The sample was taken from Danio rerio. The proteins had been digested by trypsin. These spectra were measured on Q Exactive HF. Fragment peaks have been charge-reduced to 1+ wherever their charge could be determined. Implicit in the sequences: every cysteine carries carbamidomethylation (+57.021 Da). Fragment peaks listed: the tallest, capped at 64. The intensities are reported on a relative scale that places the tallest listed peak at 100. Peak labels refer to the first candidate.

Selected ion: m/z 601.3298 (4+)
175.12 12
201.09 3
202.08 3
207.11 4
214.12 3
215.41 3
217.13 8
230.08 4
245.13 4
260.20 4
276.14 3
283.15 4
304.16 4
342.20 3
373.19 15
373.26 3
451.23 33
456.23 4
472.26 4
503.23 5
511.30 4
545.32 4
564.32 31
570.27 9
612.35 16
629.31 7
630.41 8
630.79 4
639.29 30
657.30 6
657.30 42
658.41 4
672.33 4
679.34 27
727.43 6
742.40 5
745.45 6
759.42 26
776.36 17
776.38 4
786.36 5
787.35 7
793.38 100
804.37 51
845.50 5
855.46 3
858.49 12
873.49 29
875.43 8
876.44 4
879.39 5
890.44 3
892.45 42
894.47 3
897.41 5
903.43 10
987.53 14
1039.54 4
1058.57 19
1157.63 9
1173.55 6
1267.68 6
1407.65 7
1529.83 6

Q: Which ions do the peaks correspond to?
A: 511.30: y(5), 612.35: y(6) +T, 759.42: y(7) +F, 858.49: y(8) +V, 987.53: y(9) +E, 1058.57: y(10) +A, 1157.63: y(11) +V, 1529.83: y(14) +PFQ, 545.32: b(4), 658.41: b(5) +L, 745.45: b(6) +S, 873.49: b(7) +Q, 742.40: y(7)-NH3, 1267.68: y(12)-H2O, 727.43: b(6)-H2O, 630.41: a(5), 845.50: a(7), 373.19: internal-QPF, 472.26: internal-PFQV

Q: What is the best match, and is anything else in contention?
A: IQRFLSQPFQVAEVFTGHLGK, very strong

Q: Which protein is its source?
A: ATP synthase subunit beta (atp5f1b, A8WGC6), residues 449 to 469.

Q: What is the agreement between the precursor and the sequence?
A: The m/z should be 601.3299 in theory, so the error is -0.2 ppm.

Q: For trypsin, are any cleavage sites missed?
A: 1: after R3.